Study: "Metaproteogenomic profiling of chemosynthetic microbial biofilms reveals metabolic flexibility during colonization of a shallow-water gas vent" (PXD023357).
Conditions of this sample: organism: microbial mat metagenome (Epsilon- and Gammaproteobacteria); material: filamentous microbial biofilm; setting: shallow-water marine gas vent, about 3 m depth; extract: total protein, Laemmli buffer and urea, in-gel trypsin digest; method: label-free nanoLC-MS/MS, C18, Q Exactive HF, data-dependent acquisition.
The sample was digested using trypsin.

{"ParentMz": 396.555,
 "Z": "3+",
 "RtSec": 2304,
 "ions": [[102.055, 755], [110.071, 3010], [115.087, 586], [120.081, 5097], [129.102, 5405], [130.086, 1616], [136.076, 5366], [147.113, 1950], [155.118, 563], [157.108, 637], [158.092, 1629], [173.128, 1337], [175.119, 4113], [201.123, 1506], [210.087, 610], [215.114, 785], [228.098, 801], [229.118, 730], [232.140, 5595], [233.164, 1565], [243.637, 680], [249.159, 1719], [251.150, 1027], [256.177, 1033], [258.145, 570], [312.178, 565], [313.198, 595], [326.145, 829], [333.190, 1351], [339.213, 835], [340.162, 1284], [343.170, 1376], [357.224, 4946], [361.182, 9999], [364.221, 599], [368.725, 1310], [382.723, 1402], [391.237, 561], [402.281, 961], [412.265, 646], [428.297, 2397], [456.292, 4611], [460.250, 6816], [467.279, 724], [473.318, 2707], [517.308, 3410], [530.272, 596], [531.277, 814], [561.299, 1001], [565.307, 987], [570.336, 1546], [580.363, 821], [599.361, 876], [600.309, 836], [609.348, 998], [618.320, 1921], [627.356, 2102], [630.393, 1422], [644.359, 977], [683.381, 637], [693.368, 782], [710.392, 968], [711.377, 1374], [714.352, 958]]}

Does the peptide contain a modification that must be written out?
No, there is none to report.

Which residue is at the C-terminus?
Arginine [R].

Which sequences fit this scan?
RVTVNGTVEGR
Probability: 99%
Not ruled out: nothing close

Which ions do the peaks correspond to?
{"y(1)": 175.12, "y(2)": 232.14, "y(3)": 361.18, "y(4)": 460.25, "y(5)": 561.30, "y(6)": 618.32, "b(2)": 256.18, "b(3)": 357.22, "b(4)": 456.29, "b(5)": 570.34, "b(6)": 627.36, "y(1)-18": 157.11, "y(1)-17": 158.09, "y(2)-17": 215.11, "y(3)-18": 343.17, "y(6)-18": 600.31, "y(7)-18": 714.35, "b(2)-17^2": 120.08, "b(3)-18": 339.21, "b(6)-18": 609.35, "b(7)-18": 710.39, "b(7)-17": 711.38, "a(4)": 428.30, "a(6)": 599.36, "int(VT-28)": 173.13, "int(VT)": 201.12, "int(VE)": 229.12, "int(GTV)": 258.15, "imm(E)": 102.06}

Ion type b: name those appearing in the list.
b2, b3, b4, b5 and b6.

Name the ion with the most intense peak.
The peak at m/z 361.182 belongs to y(3), i.e. the last 3 residues (EGR), charge 1+.